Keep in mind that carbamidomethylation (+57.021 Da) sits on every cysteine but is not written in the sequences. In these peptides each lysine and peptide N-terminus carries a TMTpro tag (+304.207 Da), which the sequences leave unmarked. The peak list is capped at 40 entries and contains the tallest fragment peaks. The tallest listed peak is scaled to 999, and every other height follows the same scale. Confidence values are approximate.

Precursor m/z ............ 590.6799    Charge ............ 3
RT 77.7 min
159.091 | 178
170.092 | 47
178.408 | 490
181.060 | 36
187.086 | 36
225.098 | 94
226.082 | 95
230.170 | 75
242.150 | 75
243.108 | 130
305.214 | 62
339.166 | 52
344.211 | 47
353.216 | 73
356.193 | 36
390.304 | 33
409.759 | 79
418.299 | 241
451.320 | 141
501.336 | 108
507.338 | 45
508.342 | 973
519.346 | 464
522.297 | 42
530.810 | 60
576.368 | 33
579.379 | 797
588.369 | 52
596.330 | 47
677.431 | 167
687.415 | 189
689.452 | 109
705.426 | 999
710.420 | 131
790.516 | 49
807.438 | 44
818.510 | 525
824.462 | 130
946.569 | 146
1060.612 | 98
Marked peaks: 451.32: y1 +K, 508.34: y2 +G, 579.38: y3 +A, 710.42: y4 +M, 824.46: y5 +N, 418.30: b1 +L, 519.35: b2 +T, 705.43: b3 +W, 818.51: b4 +L, 946.57: b5 +Q, 1060.61: b6 +N, 807.44: y5-NH3, 501.34: b2-H2O, 687.42: b3-H2O, 390.30: a1, 677.43: a3, 790.52: a4, 242.15: int. LQ, 243.11: int. QN, 356.19: int. LQN, 159.09: imm W, 305.21: tag ion
Likeliest peptide: LTWLQNMAGK
Confidence: near certain, 99%
Formula: C68[13C]14H134N16[15N]4O20S
Theoretical neutral mass: 1769.0155 Da
Error: +1.3 ppm
Backbone bonds with an ion: 9 of 9

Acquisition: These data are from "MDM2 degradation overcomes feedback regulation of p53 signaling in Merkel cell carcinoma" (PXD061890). The origin of the sample is Homo sapiens. Cells lysed in 8 M urea/EPPS, reduced (TCEP), alkylated (iodoacetamide), methanol-chloroform precipitated, trypsin digested, TMT labelled and fractionated; analysed on Orbitrap Fusion Lumos. enzyme=trypsin. MS/MS on Orbitrap Fusion Lumos, fragmentation by HCD.